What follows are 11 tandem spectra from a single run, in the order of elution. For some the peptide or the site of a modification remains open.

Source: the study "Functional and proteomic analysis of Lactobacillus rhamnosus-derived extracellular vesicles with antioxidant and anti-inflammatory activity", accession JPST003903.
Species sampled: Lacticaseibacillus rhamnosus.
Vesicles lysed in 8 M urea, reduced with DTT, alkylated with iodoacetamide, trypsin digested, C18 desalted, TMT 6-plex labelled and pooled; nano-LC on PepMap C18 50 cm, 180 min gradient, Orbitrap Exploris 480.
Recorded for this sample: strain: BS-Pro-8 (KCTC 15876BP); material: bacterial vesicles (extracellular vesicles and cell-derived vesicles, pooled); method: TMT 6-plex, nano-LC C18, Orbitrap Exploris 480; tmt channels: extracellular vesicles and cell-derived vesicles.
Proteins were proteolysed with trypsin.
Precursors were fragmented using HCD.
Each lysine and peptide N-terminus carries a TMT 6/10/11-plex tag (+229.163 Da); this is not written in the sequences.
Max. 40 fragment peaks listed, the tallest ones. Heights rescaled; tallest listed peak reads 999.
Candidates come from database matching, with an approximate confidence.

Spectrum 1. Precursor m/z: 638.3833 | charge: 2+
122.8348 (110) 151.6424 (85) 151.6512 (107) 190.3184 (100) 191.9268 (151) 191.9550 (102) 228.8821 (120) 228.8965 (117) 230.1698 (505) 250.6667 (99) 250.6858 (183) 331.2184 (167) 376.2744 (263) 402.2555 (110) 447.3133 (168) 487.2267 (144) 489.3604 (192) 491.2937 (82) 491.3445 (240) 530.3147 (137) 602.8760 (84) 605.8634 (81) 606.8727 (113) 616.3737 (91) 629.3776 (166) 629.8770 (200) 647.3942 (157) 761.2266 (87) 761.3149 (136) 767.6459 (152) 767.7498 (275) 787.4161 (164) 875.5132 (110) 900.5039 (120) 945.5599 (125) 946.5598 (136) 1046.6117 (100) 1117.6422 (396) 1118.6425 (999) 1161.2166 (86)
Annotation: {"376.2744": "y1", "489.3604": "y2", "945.5599": "y6", "331.2184": "b1", "402.2555": "b2", "530.3147": "b3", "787.4161": "b5", "900.5039": "b6", "629.3776": "p-H2O++", "629.8770": "p-NH3++", "230.1698": "intact tag", "946.5598": "y6 13C"}
Candidate sequences: {"TAQQELK": 0.75, "something unlisted": 0.25}
Precursor neutral mass: 1274.752 Da

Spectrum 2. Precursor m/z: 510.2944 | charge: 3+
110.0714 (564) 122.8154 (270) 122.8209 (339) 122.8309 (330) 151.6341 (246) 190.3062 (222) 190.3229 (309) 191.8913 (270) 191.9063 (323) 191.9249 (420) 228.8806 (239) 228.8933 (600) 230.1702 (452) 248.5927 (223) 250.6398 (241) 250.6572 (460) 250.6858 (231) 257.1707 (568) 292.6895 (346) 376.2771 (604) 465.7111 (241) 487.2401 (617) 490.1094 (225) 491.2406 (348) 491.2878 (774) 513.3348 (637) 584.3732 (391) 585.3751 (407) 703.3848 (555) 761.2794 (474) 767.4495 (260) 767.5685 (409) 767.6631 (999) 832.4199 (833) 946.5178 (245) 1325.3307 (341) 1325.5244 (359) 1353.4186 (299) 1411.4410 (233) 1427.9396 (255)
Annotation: {"376.2771": "y1", "513.3348": "y2", "257.1707": "y2++", "584.3732": "y3", "292.6895": "y3++", "703.3848": "b5", "832.4199": "b6", "110.0714": "immonium H", "230.1702": "intact tag"}
Candidate sequences: {"TLSGDEIAHK": 0.65, "something unlisted": 0.35}
Precursor neutral mass: 1527.861 Da

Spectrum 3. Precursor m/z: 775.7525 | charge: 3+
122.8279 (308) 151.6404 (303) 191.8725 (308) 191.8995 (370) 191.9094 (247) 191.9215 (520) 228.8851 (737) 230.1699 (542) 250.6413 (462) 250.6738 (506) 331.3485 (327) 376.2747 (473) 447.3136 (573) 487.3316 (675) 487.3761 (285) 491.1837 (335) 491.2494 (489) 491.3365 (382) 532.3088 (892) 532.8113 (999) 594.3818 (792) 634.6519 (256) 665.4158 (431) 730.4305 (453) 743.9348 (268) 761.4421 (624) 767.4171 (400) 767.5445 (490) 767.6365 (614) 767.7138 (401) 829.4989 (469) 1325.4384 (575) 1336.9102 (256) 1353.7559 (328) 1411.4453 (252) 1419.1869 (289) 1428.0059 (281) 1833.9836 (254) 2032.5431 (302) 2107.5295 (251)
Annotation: {"376.2747": "y1", "447.3136": "y2", "594.3818": "y3", "665.4158": "y4", "730.4305": "b5", "829.4989": "b6", "230.1699": "intact tag"}
Candidate sequences: {"ISNVSVNQSSASEQAFAK": 0.90}
Calculated mass: 2324.2378 Da | Precursor neutral mass: 2324.236 Da | Order not shown by the fragments: I1-S5, N7-Q14

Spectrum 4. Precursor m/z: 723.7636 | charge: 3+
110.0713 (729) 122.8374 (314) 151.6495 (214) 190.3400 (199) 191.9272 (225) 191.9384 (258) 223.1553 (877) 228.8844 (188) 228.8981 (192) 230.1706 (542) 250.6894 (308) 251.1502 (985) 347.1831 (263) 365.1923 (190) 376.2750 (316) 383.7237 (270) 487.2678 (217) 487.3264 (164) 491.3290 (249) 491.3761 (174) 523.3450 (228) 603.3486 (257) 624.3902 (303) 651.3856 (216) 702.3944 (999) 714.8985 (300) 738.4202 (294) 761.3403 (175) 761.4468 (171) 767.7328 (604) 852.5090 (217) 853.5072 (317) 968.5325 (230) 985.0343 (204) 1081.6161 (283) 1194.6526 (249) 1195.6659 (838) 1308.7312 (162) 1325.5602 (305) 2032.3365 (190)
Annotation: {"376.2750": "y1", "651.3856": "y4", "738.4202": "y5", "383.7237": "b6++", "603.3486": "b11++", "110.0713": "immonium H", "230.1706": "intact tag"}
Candidate sequences: {"ALHASGIPATGLISSSTK": 0.65, "something unlisted": 0.35}
Precursor neutral mass: 2168.269 Da

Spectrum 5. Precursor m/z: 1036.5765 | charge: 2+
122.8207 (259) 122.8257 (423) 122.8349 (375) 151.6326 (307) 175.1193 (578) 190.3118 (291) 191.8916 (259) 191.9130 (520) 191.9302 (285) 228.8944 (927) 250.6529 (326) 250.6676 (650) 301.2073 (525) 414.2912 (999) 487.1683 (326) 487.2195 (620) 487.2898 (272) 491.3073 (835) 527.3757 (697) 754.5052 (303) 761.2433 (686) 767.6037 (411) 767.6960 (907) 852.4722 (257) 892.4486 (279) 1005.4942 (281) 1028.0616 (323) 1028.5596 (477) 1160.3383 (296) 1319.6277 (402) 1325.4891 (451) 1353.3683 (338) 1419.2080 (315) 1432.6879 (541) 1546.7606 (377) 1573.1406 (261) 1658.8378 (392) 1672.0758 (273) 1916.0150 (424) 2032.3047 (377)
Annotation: {"175.1193": "y1", "892.4486": "y8", "1432.6879": "y13", "1658.8378": "y15", "301.2073": "b1", "414.2912": "b2", "527.3757": "b3", "754.5052": "b5", "1028.0616": "p-NH3++", "1028.5596": "p-NH3++ 13C"}
Candidate sequences: {"ALIINSPQNPSGVVYDR": 0.90}
Calculated mass: 2071.1265 Da | Precursor neutral mass: 2071.138 Da | Order not shown by the fragments: S6-N9, P10-D16

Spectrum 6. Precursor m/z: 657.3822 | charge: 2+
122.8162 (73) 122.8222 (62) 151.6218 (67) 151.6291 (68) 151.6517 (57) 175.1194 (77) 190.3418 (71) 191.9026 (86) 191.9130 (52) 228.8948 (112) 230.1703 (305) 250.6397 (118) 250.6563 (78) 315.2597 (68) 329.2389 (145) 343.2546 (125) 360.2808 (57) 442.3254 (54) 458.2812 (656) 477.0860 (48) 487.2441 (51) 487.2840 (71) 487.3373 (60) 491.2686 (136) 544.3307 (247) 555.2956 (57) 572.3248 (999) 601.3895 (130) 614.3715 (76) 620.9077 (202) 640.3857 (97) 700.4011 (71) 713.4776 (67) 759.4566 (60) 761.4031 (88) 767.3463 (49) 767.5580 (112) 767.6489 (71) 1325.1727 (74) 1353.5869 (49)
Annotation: {"175.1194": "y1", "700.4011": "y6", "329.2389": "b1", "442.3254": "b2", "614.3715": "b4", "230.1703": "intact tag"}
Candidate sequences: {"VLGDLPSIDR": 0.55, "something unlisted": 0.45}
Precursor neutral mass: 1312.750 Da

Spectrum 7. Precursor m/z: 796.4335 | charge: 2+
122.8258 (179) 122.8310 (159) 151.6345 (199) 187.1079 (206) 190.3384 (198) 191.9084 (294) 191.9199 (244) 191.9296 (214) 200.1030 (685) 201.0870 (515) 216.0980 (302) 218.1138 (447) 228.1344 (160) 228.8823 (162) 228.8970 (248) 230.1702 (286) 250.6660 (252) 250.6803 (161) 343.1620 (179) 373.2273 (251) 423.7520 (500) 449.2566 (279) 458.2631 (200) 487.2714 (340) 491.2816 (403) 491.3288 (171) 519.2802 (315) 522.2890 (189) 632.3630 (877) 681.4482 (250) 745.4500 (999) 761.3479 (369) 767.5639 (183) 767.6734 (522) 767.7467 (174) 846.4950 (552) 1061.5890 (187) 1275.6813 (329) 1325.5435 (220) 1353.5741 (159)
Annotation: {"218.1138": "y2", "519.2802": "b3", "632.3630": "b4", "745.4500": "b5", "846.4950": "b6", "1061.5890": "b8", "1275.6813": "b10", "200.1030": "y2-H2O", "201.0870": "y2-NH3", "681.4482": "b5-CH4SO", "491.2816": "a3", "343.1620": "QVD internal", "230.1702": "intact tag"}
Candidate sequences: {"M[+15.9949]AALLTSQVDVQA": 0.98}
Calculated mass: 1590.8490 Da | From protein: Probable nitronate monooxygenase (BWR10_10110, A0A171J788) | Protein positions: 314-326 | Taxon: Lacticaseibacillus rhamnosus | Precursor neutral mass: 1590.852 Da | Order not shown by the fragments: M1-A3, S7-Q8, V9-D10, Q12-A13

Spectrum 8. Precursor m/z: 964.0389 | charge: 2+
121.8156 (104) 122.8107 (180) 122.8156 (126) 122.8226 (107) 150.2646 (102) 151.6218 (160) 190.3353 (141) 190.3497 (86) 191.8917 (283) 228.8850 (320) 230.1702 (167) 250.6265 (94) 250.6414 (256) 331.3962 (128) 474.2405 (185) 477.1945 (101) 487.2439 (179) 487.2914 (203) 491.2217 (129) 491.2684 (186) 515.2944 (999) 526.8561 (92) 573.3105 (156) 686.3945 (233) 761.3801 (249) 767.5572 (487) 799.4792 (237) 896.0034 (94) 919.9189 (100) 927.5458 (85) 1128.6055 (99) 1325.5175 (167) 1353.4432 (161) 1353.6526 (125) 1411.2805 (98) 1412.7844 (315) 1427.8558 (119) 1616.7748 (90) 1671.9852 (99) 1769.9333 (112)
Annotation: {"515.2944": "y5", "1128.6055": "y12", "474.2405": "b2", "573.3105": "b3", "686.3945": "b4", "799.4792": "b5", "927.5458": "b7", "1412.7844": "b12", "230.1702": "intact tag"}
Candidate sequences: {"EDVLIGAGTVLDPATAR": 0.90}
Calculated mass: 1926.0625 Da | From protein: Bifunctional 2-keto-4-hydroxyglutarate aldolase/2-keto-3-deoxy-6-phosphogluconate aldolase (BWR10_00240, A0A2A5L2L1) | Protein positions: 66-82 | Taxon: Lacticaseibacillus rhamnosus | Precursor neutral mass: 1926.063 Da | Order not shown by the fragments: E1-D2, G6-A7, G8-D12, P13-R17

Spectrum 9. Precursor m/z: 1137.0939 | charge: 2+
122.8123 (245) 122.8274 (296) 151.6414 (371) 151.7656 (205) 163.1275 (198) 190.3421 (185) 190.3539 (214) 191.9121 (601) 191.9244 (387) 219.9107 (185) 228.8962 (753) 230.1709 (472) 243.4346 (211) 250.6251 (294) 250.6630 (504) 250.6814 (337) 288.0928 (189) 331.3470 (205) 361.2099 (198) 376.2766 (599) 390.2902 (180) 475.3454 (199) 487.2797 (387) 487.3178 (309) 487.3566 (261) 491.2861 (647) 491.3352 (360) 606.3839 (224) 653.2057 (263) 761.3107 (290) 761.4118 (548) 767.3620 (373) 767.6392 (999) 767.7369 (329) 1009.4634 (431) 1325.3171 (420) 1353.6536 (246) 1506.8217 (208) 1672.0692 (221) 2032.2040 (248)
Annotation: {"376.2766": "y1", "475.3454": "y2", "606.3839": "y3", "1506.8217": "y11", "361.2099": "b1", "767.3620": "b5", "1009.4634": "b7", "230.1709": "intact tag"}
Candidate sequences: {"MFSGDQNPLSDVFMVK": 0.90}
Calculated mass: 2272.1638 Da | Precursor neutral mass: 2272.173 Da | Order not shown by the fragments: F2-D5, Q6-N7, P8-F13

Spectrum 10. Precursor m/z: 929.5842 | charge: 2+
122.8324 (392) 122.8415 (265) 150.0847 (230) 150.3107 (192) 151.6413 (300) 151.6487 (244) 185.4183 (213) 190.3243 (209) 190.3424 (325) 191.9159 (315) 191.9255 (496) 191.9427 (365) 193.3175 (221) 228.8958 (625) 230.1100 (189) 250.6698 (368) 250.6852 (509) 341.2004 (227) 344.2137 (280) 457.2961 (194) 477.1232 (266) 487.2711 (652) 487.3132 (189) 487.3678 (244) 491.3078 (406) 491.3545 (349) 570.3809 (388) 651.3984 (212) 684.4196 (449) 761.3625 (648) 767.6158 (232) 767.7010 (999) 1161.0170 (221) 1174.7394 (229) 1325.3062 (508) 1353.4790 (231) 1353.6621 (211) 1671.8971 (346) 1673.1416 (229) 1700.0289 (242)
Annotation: {"651.3984": "y4", "1174.7394": "y9", "344.2137": "b1", "457.2961": "b2", "570.3809": "b3", "684.4196": "b4", "487.3132": "y3-NH3"}
Candidate sequences: {"NLINPILSIFAGK": 0.75, "something unlisted": 0.25}
Precursor neutral mass: 1857.154 Da

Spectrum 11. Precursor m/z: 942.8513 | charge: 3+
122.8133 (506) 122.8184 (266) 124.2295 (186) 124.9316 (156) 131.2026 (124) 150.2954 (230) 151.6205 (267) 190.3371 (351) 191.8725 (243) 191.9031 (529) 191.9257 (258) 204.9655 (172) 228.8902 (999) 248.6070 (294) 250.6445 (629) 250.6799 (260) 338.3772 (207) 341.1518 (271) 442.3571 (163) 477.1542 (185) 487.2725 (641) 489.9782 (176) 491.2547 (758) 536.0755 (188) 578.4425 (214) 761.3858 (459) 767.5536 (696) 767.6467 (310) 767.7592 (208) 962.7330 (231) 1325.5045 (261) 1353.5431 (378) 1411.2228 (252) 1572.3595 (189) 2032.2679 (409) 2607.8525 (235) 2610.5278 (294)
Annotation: none made
Candidate sequences: unassigned
Precursor neutral mass: 2825.532 Da